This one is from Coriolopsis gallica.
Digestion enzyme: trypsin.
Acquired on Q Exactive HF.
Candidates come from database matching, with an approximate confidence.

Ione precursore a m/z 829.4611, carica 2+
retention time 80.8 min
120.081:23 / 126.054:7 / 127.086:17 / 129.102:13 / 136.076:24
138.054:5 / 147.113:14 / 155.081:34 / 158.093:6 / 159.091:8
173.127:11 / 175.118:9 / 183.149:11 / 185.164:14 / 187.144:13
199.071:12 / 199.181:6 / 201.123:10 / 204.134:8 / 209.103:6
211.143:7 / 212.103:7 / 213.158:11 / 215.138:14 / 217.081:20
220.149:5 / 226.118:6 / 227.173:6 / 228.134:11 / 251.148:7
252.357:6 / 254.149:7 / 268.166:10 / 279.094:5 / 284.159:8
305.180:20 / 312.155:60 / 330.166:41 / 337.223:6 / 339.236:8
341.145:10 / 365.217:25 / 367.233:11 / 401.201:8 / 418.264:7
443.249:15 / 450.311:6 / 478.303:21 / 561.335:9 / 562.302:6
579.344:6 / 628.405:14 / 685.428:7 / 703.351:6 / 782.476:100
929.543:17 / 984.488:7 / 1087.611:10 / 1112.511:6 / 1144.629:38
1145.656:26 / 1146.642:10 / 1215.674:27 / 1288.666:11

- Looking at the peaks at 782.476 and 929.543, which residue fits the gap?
  A difference of 147.067 is observed; it matches phenylalanine (F), residue mass 147.068.

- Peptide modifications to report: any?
  None.

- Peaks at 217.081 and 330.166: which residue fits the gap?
  The match is leucine or isoleucine (L/I): gap 113.085, residue mass 113.084.

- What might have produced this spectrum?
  {"DTILAGGTFPGPLITGK": "very strong"}

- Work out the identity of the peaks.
  120.081 imm(F); 127.086 internal PG-CO; 129.102 y1-H2O; 147.113 y1; 155.081 internal PG; 183.149 internal PL-CO; 187.144 internal TI-CO; 199.071 b2-H2O; 199.181 internal IL-CO; 204.134 y2; 211.143 internal PL; 215.138 internal TI; 217.081 b2; 227.173 internal IL; 268.166 internal GPL; 305.180 y3; 312.155 b3-H2O; 330.166 b3; 365.217 internal PGPL; 418.264 y4; 443.249 b4; 478.303 internal PGPLI; 579.344 internal PGPLIT; 628.405 y6; 685.428 y7; 782.476 y8; 929.543 y9; 1087.611 y11; 1144.629 y12; 1215.674 y13

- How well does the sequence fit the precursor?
  The m/z should be 829.4616 in theory, so the error is -0.6 ppm.